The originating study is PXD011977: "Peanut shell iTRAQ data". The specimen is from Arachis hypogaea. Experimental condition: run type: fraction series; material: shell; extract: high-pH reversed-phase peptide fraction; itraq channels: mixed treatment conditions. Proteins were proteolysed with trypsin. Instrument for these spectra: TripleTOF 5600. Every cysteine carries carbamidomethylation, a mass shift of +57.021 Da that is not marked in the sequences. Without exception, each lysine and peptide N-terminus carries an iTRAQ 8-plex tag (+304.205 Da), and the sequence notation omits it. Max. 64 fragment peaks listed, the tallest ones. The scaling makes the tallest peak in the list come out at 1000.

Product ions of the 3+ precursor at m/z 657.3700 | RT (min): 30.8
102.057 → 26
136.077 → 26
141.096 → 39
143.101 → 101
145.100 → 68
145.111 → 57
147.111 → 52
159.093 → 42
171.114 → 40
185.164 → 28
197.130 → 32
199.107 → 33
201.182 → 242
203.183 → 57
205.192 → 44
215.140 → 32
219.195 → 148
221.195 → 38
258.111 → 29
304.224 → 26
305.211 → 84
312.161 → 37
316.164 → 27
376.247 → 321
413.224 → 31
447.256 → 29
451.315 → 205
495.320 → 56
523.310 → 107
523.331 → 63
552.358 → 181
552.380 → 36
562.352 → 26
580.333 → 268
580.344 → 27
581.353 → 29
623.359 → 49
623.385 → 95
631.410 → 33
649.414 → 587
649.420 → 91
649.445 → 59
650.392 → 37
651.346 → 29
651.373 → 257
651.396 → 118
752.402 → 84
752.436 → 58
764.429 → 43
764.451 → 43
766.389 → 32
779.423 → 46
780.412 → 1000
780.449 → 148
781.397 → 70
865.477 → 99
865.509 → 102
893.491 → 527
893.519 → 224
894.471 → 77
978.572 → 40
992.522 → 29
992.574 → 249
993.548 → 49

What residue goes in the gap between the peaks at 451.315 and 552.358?
Gap 101.043: threonine (T), residue mass 101.048.

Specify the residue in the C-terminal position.
Lysine [K].

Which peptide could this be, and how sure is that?
AFGAELVLTDPTK (very high, 99%)

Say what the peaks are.
mz,ion
199.107,int PT
305.211,cleaved tag
376.247,b1
451.315,y1
495.320,a2
523.310,b2
552.358,y2
580.344,b3
631.410,y3-H2O
649.420,y3
651.373,b4
764.451,y4
780.412,b5
865.509,y5
893.491,b6
978.572,y6
992.574,b7

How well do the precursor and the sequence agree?
The calculated m/z equals 657.3855; accordingly, the error equals -23.5 ppm.

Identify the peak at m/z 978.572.
Identity of m/z 978.572: y6 - the last 6 residues (LTDPTK), charge 1+.

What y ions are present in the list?
y1, y2, y3, y4, y5 and y6.

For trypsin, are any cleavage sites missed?
Missed sites: 0.